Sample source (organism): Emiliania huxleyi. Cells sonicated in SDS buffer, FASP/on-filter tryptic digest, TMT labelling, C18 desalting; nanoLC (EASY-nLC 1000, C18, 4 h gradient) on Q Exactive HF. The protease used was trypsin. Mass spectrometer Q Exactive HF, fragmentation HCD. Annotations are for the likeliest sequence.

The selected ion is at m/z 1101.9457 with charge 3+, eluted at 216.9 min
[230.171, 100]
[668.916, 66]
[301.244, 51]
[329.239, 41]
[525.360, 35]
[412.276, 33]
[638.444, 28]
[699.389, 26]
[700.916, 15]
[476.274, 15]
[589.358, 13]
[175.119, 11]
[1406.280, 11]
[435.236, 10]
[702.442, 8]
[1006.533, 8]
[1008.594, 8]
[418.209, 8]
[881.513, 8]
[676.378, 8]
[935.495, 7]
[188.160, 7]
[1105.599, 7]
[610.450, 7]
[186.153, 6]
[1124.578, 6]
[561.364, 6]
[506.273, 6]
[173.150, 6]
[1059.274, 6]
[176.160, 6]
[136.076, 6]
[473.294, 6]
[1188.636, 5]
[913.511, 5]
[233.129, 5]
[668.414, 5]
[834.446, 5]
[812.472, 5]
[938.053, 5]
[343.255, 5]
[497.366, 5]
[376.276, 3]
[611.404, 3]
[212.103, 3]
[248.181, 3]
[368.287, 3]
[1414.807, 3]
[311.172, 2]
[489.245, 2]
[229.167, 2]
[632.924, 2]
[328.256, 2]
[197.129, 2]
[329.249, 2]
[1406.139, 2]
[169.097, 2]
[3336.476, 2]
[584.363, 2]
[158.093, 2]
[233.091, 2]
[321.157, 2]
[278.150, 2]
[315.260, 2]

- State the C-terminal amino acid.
  The residue is arginine (R).

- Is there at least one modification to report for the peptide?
  Yes. Modification entry: a TMT 6/10/11-plex tag on the N-terminus, oxidation on M2, a TMT 6/10/11-plex tag on K7 and oxidation on M15.

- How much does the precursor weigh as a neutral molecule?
  Using (m/z − 1.00728) × 3, the mass is 3302.815 Da.

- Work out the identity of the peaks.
  * 175.119 = y1
* 435.236 = y3
* 506.273 = y4
* 676.378 = y6
* 834.446 = y8
* 935.495 = y9
* 1006.533 = y10
* 1105.599 = y11
* 1188.636 = y20^2
* 329.239 = b1
* 476.274 = b2
* 589.358 = b3
* 702.442 = b4
* 700.916 = b8^2
* 913.511 = b12^2
* 158.093 = y1-17
* 321.157 = y2-17
* 418.209 = y3-17
* 489.245 = y4-17
* 1414.807 = y14-64
* 412.276 = b2-64
* 525.360 = b3-64
* 638.444 = b4-64
* 301.244 = a1
* 561.364 = a3
* 311.172 = internal-PNV
* 584.363 = internal-PEK[+229.1629]
* 699.389 = internal-PEK[+229.1629]D
* 136.076 = imm(Y)
* 230.171 = intact tag

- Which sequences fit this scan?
  [+229.1629]-VM[+15.9949]LIPEK[+229.1629]DPNVDLIM[+15.9949]VATGTGIAPYR - confident, 99%

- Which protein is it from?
  ferredoxin--NADP(+) reductase (EMIHUDRAFT_361737, R1FYC1), residues 218 to 243; the same sequence is also encoded elsewhere (other genes: 6).